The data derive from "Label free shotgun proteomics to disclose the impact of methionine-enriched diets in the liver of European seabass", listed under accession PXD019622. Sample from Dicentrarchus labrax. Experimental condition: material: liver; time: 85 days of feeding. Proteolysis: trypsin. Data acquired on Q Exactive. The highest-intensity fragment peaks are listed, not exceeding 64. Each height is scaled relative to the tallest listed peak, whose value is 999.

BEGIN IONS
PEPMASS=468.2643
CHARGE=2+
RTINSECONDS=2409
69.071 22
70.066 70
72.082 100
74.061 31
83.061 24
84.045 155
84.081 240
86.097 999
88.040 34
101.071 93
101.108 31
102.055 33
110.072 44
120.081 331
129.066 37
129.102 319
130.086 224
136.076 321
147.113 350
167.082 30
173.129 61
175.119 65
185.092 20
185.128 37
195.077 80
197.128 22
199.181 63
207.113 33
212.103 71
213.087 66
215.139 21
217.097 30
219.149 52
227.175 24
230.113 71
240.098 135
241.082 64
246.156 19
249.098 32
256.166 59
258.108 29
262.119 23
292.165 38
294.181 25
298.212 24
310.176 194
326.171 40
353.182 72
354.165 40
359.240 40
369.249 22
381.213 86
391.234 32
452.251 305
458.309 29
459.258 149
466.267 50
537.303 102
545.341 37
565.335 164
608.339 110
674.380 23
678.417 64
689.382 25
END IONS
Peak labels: 147.11 [y1 +K]; 310.18 [y2 +Y]; 381.21 [y3 +A]; 452.25 [y4 +A]; 565.34 [y5 +I]; 678.42 [y6 +I]; 258.11 [b2 +QE]; 129.10 [y1-18]; 130.09 [y1-17]; 292.17 [y2-18]; 240.10 [b2-18]; 241.08 [b2-17]; 353.18 [b3-18]; 354.17 [b3-17]; 466.27 [b4-18]; 537.30 [b5-18]; 608.34 [b6-18]; 101.07 [a1]; 230.11 [a2]; 459.26 [prec-18(2+)]; 185.13 [internal-IA]; 199.18 [internal-II-28]; 227.18 [internal-II]; 256.17 [internal-IAA]; 298.21 [internal-IIA]; 369.25 [internal-IIAA]; 84.05 [imm E-18]; 84.08 [imm K-17]; 86.10 [imm L/I]; 101.11 [imm K]; 102.06 [imm E]; 136.08 [imm Y]
ID: QEIIAAYK (confidence 0.99)
PTMs: none
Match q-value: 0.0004
Residues whose order the peaks leave open: Q1-E2